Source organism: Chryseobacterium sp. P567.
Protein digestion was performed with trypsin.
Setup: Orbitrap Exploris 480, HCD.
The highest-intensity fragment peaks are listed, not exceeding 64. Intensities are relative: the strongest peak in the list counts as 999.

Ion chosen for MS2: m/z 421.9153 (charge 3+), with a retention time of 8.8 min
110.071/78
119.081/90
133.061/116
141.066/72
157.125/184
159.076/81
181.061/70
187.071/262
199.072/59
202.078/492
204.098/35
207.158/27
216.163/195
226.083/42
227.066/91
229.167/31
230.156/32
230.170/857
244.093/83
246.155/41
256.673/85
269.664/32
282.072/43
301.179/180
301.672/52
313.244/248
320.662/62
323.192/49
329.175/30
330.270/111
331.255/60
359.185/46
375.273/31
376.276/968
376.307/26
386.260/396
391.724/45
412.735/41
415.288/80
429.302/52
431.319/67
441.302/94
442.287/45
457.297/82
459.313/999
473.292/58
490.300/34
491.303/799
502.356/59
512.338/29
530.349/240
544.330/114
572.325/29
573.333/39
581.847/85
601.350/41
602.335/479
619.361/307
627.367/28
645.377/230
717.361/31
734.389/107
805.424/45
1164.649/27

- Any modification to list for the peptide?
  Yes, it bears a TMT 6/10/11-plex tag on K2 and a TMT 6/10/11-plex tag on K7.

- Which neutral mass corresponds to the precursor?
  From (m/z − 1.00728) × 3 we get 1262.724 Da.

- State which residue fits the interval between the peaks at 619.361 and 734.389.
  Observed 115.028, residue mass 115.027, matched to aspartate (D).

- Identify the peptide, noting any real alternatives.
  TK[TMT6plex]ADQDK[TMT6plex]
Reliability: firm, 99%

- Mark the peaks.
  159.076 internal AD-CO | 187.071 internal AD | 230.170 whole tag | 244.093 internal DQ | 246.155 y2²⁺ | 256.673 b3-H2O²⁺ | 301.179 y3-H2O²⁺ | 301.672 y3-NH3²⁺ | 323.192 b4²⁺ | 359.185 y4-NH3²⁺ | 376.276 y1 | 429.302 internal K[TMT6plex]A | 431.319 a2 | 441.302 b2-H2O | 442.287 b2-NH3 | 459.313 b2 | 473.292 y2-H2O | 491.303 y2 | 502.356 a3 | 512.338 b3-H2O | 530.349 b3 | 544.330 internal K[TMT6plex]AD | 573.333 y6-NH3²⁺ | 581.847 y6²⁺ | 601.350 y3-H2O | 602.335 y3-NH3 | 619.361 y3 | 627.367 b4-H2O | 645.377 b4 | 717.361 y4-NH3 | 734.389 y4 | 805.424 y5

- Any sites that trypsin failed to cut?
  1 skipped, after K2.

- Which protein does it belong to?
  Elongation factor G (fusA, A0A1N7MUF0, Chryseobacterium gambrini), residues 428 to 434 (shared; other genes: 1).

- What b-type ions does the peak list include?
  b2, b3 and b4.